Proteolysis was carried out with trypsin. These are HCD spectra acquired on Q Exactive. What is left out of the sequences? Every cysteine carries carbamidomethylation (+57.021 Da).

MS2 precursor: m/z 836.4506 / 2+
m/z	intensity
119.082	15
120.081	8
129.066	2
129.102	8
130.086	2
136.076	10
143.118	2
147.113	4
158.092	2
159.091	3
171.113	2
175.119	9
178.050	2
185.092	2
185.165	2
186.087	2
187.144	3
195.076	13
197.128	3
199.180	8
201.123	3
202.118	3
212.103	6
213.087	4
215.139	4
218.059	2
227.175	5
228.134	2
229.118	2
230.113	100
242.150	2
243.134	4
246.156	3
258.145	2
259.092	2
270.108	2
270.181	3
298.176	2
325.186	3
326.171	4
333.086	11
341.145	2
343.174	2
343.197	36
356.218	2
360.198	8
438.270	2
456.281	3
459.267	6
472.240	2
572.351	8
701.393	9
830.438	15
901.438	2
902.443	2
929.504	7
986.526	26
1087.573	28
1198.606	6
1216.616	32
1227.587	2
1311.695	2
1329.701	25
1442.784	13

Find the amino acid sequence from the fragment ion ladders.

From precursor m/z 836.4506 and charge 2+, the neutral mass comes to 1670.887 Da.

Reading the y ions from the C-terminus, with water plus a proton (19.018) as the start:
y1 175.119: +156.101 = R
y2 246.156: +71.037 = A
y3 360.198: +114.042 = N
y4 459.267: +99.069 = V
y5 572.351: +113.084 = L/I
y6 701.393: +129.042 = E
y7 830.438: +129.045 = E
y8 929.504: +99.066 = V
y9 986.526: +57.022 = G
y10 1087.573: +101.047 = T
y11 1216.616: +129.043 = E
y12 1329.701: +113.085 = L/I
y13 1442.784: +113.083 = L/I
Intact peptide (MH+) less the final y ion: 229.11 = a mass that would fit Q + T

b series, reading in from the N-terminus, initial value a proton (1.007):
b2 230.113: +229.106 = a mass that would fit Q + T
b3 343.197: +113.084 = L/I
b4 456.281: +113.084 = L/I

Result: [gap 229.106]LLETGVEELVNAR, incomplete where a mass is shown. Each L may be isoleucine.

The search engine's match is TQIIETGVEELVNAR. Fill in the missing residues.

Gap 229.106 -> TQ (229.106)
Calculated mass 1670.884 Da; observed 1670.887 Da.

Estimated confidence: confident
Matched peaks:
158.092,y1-NH3
175.119,y1
186.087,internal NA
199.180,internal II-CO
201.123,internal VE-CO
202.118,a2
212.103,b2-H2O
213.087,b2-NH3
215.139,internal IE-CO
227.175,internal II
229.118,internal VE
230.113,b2
242.150,internal QI
243.134,internal IE
246.156,y2
258.145,internal TGV
259.092,internal EE
325.186,b3-H2O
326.171,b3-NH3
343.174,y3-NH3
343.197,b3
356.218,internal IIE
360.198,y3
438.270,b4-H2O
456.281,b4
459.267,y4
572.351,y5
701.393,y6
830.438,y7
929.504,y8
986.526,y9
1087.573,y10
1198.606,y11-H2O
1216.616,y11
1311.695,y12-H2O
1329.701,y12
1442.784,y13